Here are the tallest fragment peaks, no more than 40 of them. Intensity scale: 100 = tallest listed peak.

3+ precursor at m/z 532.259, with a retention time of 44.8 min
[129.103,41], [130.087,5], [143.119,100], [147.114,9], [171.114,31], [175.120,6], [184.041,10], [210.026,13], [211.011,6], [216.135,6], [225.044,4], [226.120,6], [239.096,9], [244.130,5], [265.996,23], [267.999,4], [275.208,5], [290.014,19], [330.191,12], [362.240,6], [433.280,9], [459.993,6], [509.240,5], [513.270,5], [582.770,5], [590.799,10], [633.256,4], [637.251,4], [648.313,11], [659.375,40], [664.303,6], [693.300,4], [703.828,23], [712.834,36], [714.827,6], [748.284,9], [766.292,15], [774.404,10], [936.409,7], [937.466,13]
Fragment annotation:
* 143.12 = a2+
* 129.10 = y1-H2O+
* 659.38 = y6+
* 712.83 = y12++
* 171.11 = b2+
* 703.83 = y12-H2O++
* 937.47 = y8+
* 330.19 = y6++
* 648.31 = y11++
* 590.80 = y10++
* 774.40 = y7+
* 147.11 = y1+
* 433.28 = y4+
* 216.14 = internal SK
* 362.24 = y3+
* 244.13 = internal DK
* 513.27 = internal PEASK
* 275.21 = y2+
* 130.09 = y1-NH3+
Best hit: AVEDDKYDPEASKK
Probability correct: 0.99
Mods: none; Theoretical neutral mass: 1593.7522 Da; Backbone bonds with an ion: 10 of 13; Measured neutral mass: 1593.755 Da; Residues whose order the peaks leave open: A1-V2, D5-K6, P9-E10

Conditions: Digestion protease: trypsin. Acquisition instrument: Q Exactive.